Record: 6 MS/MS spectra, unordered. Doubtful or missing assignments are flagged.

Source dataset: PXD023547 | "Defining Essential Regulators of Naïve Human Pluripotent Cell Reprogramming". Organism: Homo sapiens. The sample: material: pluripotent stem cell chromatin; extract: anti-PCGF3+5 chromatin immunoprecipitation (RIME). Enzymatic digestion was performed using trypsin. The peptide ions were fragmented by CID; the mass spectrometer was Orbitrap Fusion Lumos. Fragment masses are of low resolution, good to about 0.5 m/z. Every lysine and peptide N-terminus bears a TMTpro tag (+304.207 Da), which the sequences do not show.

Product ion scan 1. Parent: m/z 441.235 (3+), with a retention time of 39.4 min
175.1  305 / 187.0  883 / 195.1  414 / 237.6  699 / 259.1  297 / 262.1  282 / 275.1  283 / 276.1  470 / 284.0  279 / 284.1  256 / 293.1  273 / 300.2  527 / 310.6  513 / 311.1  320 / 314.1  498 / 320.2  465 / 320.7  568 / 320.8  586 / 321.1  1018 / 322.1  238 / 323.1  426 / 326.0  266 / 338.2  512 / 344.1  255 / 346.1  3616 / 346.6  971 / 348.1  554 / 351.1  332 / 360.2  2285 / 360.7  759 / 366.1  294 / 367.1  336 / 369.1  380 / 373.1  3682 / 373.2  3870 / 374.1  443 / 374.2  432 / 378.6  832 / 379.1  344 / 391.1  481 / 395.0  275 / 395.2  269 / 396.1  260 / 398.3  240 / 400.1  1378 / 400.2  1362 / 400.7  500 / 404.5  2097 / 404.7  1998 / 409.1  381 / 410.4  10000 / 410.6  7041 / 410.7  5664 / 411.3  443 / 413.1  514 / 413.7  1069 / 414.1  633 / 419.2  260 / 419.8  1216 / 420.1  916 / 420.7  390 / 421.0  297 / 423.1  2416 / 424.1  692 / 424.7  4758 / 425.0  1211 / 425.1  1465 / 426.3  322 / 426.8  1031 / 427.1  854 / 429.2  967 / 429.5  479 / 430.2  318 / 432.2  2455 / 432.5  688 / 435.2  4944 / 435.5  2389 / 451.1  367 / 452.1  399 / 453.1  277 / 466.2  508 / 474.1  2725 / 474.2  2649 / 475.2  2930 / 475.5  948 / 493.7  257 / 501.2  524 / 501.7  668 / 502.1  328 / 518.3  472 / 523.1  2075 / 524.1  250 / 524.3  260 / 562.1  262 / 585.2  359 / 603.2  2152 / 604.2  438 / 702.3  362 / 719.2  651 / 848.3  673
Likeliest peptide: no reliable match

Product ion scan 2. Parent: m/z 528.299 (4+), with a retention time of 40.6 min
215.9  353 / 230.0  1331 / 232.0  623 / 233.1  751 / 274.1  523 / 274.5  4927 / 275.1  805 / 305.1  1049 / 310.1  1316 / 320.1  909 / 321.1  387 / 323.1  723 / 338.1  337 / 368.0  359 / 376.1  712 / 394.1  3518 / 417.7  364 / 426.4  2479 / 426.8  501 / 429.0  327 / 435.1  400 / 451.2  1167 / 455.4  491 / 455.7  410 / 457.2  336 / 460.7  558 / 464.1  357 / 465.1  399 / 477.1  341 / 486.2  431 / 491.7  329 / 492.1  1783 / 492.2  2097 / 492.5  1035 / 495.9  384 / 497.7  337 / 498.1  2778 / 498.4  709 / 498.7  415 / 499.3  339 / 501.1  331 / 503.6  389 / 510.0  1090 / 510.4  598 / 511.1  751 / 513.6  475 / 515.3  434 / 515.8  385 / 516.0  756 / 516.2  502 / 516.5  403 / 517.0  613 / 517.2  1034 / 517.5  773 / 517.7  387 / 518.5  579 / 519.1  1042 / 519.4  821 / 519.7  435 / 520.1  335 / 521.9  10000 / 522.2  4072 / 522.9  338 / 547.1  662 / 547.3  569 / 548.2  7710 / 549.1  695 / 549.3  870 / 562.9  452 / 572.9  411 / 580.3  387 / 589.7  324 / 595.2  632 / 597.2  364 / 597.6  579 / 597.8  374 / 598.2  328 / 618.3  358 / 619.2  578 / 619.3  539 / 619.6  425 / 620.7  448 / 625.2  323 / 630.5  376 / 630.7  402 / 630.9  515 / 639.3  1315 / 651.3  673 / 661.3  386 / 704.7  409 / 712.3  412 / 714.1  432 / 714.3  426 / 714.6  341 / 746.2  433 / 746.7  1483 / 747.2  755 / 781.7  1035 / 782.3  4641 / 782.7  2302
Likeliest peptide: unassigned

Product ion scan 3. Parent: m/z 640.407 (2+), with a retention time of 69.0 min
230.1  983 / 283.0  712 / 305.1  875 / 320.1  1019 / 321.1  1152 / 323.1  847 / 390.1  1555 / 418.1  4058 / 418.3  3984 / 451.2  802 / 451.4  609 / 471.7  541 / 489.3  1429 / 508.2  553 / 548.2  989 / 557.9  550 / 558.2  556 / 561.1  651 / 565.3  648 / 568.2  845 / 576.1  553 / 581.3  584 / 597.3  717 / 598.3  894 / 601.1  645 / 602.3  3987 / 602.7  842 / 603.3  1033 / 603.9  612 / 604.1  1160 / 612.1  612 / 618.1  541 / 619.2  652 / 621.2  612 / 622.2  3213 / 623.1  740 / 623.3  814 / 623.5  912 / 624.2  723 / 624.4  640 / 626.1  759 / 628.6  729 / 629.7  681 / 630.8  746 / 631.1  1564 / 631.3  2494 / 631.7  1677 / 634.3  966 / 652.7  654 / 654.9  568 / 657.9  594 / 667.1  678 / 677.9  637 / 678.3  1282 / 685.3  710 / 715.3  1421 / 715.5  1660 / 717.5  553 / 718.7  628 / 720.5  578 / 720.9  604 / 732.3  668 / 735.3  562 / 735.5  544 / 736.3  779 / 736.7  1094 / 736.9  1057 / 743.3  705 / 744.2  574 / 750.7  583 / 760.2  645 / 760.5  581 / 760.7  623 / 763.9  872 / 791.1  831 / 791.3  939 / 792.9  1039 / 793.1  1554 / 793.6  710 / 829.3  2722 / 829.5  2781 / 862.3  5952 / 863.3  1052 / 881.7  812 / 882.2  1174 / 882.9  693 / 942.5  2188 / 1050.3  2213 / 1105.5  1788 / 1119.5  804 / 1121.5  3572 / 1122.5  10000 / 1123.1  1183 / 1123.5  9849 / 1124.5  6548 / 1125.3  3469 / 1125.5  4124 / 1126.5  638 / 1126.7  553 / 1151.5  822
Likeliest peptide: IFLLVQSR
Match confidence: 0.75
Fragment assignments: 489.3 (y4), 602.3 (y5), 715.5 (y6), 862.3 (y7), 418.1 (b1), 565.3 (b2), 678.3 (b3), 791.3 (b4), 1105.5 (b7), 390.1 (y3 or a1), 631.3 (precursor-H2O++), 863.3 (y7 13C)

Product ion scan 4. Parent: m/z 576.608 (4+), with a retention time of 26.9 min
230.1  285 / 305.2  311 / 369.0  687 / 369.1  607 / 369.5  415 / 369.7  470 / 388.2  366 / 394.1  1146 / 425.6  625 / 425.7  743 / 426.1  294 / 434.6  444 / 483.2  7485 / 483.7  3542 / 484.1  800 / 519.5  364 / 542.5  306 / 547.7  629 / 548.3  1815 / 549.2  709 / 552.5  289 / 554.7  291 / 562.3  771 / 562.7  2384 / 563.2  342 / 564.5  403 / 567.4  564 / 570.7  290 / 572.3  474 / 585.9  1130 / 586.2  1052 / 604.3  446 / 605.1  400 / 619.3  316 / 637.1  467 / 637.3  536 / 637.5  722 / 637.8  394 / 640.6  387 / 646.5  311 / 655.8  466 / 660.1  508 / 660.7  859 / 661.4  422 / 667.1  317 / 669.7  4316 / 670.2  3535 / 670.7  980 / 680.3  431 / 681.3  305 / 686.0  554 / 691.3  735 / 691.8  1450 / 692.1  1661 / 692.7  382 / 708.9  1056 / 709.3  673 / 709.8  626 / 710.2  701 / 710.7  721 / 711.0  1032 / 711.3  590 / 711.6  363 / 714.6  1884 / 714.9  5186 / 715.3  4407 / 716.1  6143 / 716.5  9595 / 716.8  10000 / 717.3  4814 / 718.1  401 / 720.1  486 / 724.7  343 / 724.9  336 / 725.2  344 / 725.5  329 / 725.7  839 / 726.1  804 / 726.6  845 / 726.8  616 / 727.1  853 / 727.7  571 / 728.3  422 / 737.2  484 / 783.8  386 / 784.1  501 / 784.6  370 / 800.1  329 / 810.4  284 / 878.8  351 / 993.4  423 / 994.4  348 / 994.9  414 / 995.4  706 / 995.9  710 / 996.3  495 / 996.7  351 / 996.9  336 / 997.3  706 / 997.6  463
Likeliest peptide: none found

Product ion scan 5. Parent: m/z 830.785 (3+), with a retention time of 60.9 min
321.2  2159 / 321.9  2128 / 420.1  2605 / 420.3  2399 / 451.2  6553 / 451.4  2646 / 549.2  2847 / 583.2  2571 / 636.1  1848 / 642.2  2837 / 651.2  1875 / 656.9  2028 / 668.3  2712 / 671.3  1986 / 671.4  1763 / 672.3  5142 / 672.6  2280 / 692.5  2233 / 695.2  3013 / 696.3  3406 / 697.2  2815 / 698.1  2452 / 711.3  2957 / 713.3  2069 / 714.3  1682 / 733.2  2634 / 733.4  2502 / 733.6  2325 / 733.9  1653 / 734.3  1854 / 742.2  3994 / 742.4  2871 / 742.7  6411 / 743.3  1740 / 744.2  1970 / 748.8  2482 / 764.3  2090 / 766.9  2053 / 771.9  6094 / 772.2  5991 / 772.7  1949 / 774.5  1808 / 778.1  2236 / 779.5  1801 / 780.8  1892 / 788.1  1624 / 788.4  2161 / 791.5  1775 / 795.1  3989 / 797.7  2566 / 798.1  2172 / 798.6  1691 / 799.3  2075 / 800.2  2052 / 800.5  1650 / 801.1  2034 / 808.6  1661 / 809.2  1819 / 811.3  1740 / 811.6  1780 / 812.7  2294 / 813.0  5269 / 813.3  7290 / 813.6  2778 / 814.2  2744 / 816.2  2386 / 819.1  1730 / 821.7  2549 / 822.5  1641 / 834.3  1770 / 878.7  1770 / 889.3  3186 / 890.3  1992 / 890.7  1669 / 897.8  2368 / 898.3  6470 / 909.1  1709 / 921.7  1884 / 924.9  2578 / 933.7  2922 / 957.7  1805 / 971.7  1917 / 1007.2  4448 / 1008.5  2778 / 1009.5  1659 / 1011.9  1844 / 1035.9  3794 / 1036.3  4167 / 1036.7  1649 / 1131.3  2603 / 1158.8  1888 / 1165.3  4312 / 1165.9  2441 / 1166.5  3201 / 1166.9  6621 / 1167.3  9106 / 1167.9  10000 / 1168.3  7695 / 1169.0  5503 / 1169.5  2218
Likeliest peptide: DYIPVDQEELRDYVK
Match confidence: 0.30
Fragment assignments: 451.2 (y1), 713.3 (y3), 742.7 (y9++), 898.3 (y12++), 1036.3 (y14++), 420.1 (b1), 583.2 (b2), 696.3 (b3), 889.3 (b12++), 668.3 (a3)

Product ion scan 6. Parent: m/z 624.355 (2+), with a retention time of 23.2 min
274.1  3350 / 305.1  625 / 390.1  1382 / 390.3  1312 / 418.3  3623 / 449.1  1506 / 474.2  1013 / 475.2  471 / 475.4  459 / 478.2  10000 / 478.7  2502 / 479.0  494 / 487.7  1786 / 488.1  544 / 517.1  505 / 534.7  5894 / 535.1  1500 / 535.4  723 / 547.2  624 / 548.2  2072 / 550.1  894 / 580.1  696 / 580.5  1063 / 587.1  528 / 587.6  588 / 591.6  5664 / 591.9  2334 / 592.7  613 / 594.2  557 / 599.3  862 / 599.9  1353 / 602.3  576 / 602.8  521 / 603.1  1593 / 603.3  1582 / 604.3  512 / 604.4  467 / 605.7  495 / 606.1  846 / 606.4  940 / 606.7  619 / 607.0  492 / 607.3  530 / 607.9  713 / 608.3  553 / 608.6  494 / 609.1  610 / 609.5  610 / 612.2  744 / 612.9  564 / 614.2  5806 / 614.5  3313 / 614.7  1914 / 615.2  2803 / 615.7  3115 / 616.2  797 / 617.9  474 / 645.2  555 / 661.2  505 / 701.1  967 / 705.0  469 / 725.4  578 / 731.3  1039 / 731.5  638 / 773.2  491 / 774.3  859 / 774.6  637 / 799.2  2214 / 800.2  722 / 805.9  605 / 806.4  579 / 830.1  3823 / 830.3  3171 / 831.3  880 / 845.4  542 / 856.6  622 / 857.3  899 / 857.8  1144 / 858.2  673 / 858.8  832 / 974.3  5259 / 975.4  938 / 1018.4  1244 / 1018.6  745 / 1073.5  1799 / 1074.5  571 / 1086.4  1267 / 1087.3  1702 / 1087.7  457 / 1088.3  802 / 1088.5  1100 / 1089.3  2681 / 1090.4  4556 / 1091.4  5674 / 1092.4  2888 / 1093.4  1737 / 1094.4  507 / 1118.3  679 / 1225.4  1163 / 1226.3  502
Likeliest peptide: IGQQNEVR
Match confidence: 0.85
Calculated mass: 1246.6954 Da
Residues the ladder does not order: none
Fragment assignments: 274.1 (y2), 517.1 (y4), 645.2 (y5), 773.2 (y6), 830.1 (y7), 418.3 (b1), 603.1 (b3), 731.3 (b4), 845.4 (b5), 974.3 (b6), 1073.5 (b7), 390.1 (a1), 975.4 (b6 13C), 1074.5 (b7 13C)